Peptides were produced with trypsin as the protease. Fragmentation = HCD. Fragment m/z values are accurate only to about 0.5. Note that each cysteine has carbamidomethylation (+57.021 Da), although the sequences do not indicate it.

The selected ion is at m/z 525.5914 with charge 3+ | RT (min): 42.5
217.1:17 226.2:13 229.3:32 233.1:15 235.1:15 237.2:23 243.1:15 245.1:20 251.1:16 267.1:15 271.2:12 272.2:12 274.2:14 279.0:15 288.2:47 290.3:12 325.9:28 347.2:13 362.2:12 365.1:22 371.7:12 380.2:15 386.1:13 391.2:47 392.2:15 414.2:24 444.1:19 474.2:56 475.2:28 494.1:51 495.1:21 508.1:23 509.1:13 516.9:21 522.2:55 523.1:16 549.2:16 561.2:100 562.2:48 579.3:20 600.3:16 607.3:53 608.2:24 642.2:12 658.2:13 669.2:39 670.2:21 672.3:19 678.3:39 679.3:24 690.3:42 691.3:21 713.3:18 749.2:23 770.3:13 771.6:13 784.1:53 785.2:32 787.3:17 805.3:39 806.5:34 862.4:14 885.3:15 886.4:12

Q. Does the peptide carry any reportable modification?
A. None to report.

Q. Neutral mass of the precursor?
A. 1573.752 Da. Working: subtract the proton mass 1.00728 from the m/z, then multiply by 3.

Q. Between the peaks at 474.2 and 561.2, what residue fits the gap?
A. The residue matching the gap of 87.0 is serine (S), residue mass 87.0.

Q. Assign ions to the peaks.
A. 288.2 [y2], 474.2 [y3], 561.2 [y4], 690.3 [y5], 805.3 [y6], 365.1 [b3], 494.1 [b4], 607.3 [b5], 770.3 [b6], 386.1 [b6^2+], 885.3 [b7], 672.3 [y5-18], 579.3 [a5], 495.1 [b4 isotope], 562.2 [y4 isotope], 608.2 [b5 isotope], 691.3 [y5 isotope]

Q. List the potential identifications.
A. {"NLHELYDESWLR": "99%"}

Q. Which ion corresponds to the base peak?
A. The peak at m/z 561.2 belongs to y4, i.e. the last 4 residues (SWLR), charge 1+.